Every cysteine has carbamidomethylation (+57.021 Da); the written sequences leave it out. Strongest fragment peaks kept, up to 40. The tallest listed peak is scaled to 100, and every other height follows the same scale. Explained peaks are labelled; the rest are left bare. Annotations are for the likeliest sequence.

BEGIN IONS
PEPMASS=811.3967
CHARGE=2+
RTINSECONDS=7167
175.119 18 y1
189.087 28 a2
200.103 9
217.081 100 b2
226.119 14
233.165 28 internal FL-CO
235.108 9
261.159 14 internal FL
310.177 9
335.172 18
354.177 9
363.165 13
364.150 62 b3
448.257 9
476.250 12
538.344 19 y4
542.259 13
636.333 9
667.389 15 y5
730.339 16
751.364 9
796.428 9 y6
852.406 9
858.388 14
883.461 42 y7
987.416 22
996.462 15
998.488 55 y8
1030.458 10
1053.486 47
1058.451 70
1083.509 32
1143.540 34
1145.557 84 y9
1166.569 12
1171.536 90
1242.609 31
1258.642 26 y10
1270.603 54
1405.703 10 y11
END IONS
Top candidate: SEFLFDSEEHLIR (confidence 99%)
PTMs: none
Chemical formula: C73H108N18O24
Monoisotopic mass: 1620.7784 Da
Matched intensity: 46%
Backbone bonds with an ion: 9 of 12
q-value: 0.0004
Organism: Cupriavidus metallidurans
Measured neutral mass: 1620.779 Da
Stretches of unproven order: S1-E2, H10-I12

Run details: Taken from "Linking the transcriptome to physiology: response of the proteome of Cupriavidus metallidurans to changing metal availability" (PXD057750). Biological source: Cupriavidus metallidurans CH34. Experimental condition: medium: Tris-buffered mineral salt medium with sodium gluconate. Enzyme: trypsin. Measured on Orbitrap Exploris 480 (HCD).